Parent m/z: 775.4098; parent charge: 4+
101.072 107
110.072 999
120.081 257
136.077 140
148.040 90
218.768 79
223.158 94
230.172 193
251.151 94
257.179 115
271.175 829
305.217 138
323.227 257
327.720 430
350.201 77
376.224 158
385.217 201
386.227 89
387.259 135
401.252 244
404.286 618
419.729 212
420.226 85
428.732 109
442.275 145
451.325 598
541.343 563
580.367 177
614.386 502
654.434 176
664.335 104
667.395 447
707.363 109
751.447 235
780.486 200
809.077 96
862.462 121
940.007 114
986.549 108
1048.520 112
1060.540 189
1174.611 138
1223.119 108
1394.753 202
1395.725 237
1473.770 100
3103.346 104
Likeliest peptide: (+304.21)-VHLFMAGGYDDRIPENVEHYK(+304.21) (prob. 0.99)
Chemical formula: C128[13C]14H214N32[15N]4O39S
Precursor error: +5.2 ppm
Matched intensity: 66%
Species: Mus musculus
Order not shown by the fragments: M5-A6, G7-D10, D11-N16, V17-E18
Fragment ions: 110.072 imm. H, 120.081 imm. F, 136.077 imm. Y, 251.151 y3+++, 271.175 b2++, 305.217 intact tag, 327.720 b3++, 376.224 y3++, 401.252 b4++, 404.286 b1+, 451.325 y1+, 541.343 b2+, 614.386 y2+, 654.434 b3+, 707.363 b16+++, 751.447 y3+, 862.462 y4-H2O+, 1048.520 y15++, 1060.540 b16++, 1174.611 b18++, 1223.119 y18++, 1395.725 b10+

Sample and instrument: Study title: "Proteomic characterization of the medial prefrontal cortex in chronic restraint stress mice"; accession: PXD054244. Origin (species): Mus musculus. Sample details: material: medial prefrontal cortex. Proteolysis was carried out with trypsin. Acquired on Orbitrap Fusion Lumos.